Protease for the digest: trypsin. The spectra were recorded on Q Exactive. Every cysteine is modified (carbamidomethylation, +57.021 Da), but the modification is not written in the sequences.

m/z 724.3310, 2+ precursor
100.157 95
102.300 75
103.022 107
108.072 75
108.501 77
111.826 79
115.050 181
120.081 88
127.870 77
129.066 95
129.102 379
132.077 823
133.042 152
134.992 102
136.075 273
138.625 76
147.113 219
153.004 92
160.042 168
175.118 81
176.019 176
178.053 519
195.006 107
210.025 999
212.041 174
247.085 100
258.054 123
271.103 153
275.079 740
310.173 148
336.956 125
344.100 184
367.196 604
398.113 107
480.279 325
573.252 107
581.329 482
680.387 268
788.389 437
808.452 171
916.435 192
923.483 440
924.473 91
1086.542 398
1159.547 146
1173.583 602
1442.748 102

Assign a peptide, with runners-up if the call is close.
#1 NCSYDQVTIGYK (prob. 0.99)

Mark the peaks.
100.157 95 ?
102.300 75 ?
103.022 107 ?
108.072 75 ?
108.501 77 ?
111.826 79 ?
115.050 181 ?
120.081 88 ?
127.870 77 ?
129.066 95 ?
129.102 379 y1-H2O
132.077 823 ?
133.042 152 imm. C(cam)
134.992 102 ?
136.075 273 imm. Y
138.625 76 ?
147.113 219 y1
153.004 92 ?
160.042 168 ?
175.118 81 ?
176.019 176 ?
178.053 519 ?
195.006 107 ?
210.025 999 ?
212.041 174 ?
247.085 100 a2
258.054 123 b2-NH3
271.103 153 ?
275.079 740 b2
310.173 148 y2
336.956 125 ?
344.100 184 b3-H2O
367.196 604 y3
398.113 107 ?
480.279 325 y4
573.252 107 ?
581.329 482 y5
680.387 268 y6
788.389 437 ?
808.452 171 y7
916.435 192 ?
923.483 440 y8
924.473 91 ?
1086.542 398 y9
1159.547 146 ?
1173.583 602 y10
1442.748 102 ?

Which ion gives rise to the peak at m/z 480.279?
Ion y4 is the peak at m/z 480.279: the last 4 residues (IGYK), charge 1+.

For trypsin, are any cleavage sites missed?
Count: 0.

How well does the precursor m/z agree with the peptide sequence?
The m/z should be 724.3297 in theory, so the error is +1.7 ppm.

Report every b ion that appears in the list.
b2.